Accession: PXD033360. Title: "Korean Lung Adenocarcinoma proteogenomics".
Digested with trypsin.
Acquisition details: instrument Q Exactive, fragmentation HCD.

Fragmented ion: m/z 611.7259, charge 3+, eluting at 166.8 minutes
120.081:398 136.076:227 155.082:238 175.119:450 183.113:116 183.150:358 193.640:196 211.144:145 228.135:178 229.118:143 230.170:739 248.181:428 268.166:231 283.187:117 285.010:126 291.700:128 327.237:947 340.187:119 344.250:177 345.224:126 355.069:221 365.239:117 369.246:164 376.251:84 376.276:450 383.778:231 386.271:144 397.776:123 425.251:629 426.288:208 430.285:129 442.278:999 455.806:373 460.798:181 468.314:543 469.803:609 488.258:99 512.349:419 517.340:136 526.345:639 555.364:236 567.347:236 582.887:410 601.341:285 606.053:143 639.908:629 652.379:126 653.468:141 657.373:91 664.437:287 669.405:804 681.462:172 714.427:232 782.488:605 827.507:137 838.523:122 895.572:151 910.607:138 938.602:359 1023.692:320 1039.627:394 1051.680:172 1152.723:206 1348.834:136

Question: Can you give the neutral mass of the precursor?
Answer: With 1.00728 as the proton mass, (m/z − 1.00728) × 3 = 1832.156 Da.

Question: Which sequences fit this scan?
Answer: [+229.1629]-RVPVLGSLLNLPGIR, probability 0.99

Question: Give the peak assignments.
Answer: 155.08: int(PG), 175.12: y1, 183.15: int(LP-CO), 193.64: b1(2+), 211.14: int(LP), 228.14: int(LN), 230.17: intact tag, 268.17: int(LPG), 283.19: b3-NH3(2+), 291.70: b3(2+), 345.22: y3, 386.27: b1, 397.78: b5(2+), 425.25: y4-NH3, 426.29: b6(2+), 442.28: y4, 460.80: b7-H2O(2+), 468.31: b2-NH3, 469.80: b7(2+), 517.34: b8-H2O(2+), 526.35: b8(2+), 555.36: y5, 567.35: int(PVLGSL), 582.89: b9(2+), 606.05: p-NH3(3+), 639.91: b10(2+), 652.38: y6-NH3, 653.47: a4, 664.44: b4-NH3, 669.41: y6, 681.46: b4, 782.49: y7, 895.57: y8, 910.61: a7, 938.60: b7, 1023.69: a8, 1039.63: y10, 1051.68: b8, 1348.83: y13